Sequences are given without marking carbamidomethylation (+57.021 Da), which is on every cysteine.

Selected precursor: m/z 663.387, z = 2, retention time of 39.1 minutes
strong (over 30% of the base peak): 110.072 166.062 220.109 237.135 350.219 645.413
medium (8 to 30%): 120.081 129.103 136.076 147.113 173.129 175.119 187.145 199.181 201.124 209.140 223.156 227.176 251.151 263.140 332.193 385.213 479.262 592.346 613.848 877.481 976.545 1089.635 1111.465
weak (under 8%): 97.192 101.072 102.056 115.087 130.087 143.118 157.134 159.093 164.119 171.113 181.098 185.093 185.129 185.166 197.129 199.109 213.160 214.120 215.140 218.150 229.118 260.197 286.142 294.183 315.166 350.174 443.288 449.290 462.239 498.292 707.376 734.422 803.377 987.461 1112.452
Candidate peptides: {"VHLVGIDIFNAK": "99%"}
Mods: none
Formula: C62H100N16O16
Monoisotopic mass: 1324.7503 Da
Intensity explained: 59%
Bond coverage: 10 of 11
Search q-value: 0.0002
Ions assigned:
* 110.072 = Imm-H
* 120.081 = Imm-F
* 129.103 = y1-18
* 130.087 = y1-17
* 143.118 = int(GI-28)
* 147.113 = y1
* 171.113 = int(GI)
* 185.166 = int(LV-28)
* 201.124 = y2-17
* 209.140 = a2
* 213.160 = int(LV)
* 218.150 = y2
* 223.156 = int(HL-28)
* 229.118 = int(ID)
* 237.135 = b2
* 251.151 = int(HL)
* 286.142 = int(GID)
* 315.166 = y3-17
* 332.193 = y3
* 350.219 = b3
* 449.290 = b4
* 462.239 = y4-17
* 479.262 = y4
* 592.346 = y5
* 613.848 = y11^2
* 707.376 = y6
* 734.422 = b7
* 877.481 = y8
* 976.545 = y9
* 1089.635 = y10

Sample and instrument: Digestion of the proteins employed trypsin. The instrument used was Q Exactive HF.